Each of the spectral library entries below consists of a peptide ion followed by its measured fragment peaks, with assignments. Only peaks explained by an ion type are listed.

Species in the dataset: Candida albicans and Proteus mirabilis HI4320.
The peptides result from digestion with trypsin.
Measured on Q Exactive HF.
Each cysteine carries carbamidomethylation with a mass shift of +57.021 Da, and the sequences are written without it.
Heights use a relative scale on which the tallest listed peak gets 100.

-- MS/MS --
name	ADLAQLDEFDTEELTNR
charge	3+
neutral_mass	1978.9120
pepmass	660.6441
862.426, 19% (y7)
761.372, 19% (y6)
632.339, 49% (y5)
614.323, 11% (y5-H2O)
503.294, 45% (y4)
390.209, 38% (y3)
371.195, 20% (b4)
358.163, 15% (int. LDE)
300.157, 38% (b3)
289.164, 13% (y2)
272.135, 10% (y2-NH3)
175.119, 100% (y1)
158.092, 15% (y1-NH3)
120.081, 94% (immonium F)
Match confidence: 0.99

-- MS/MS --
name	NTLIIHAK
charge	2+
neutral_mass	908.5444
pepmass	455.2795
694.462, 27% (y6)
581.377, 57% (y5)
477.319, 16% (int. LIIH)
468.293, 66% (y4)
435.272, 17% (int. IIHA)
364.235, 51% (int. IIH)
355.209, 100% (y3)
337.199, 12% (y3-H2O)
329.183, 8% (b3)
322.187, 32% (int. IHA)
312.154, 6% (b3-NH3)
311.172, 18% (b3-H2O)
218.150, 41% (y2)
216.098, 39% (b2)
199.072, 7% (b2-NH3)
198.087, 30% (b2-H2O)
188.103, 63% (a2)
147.113, 37% (y1)
130.087, 26% (y1-NH3)
129.102, 53% (y1-H2O)
Match confidence: 0.99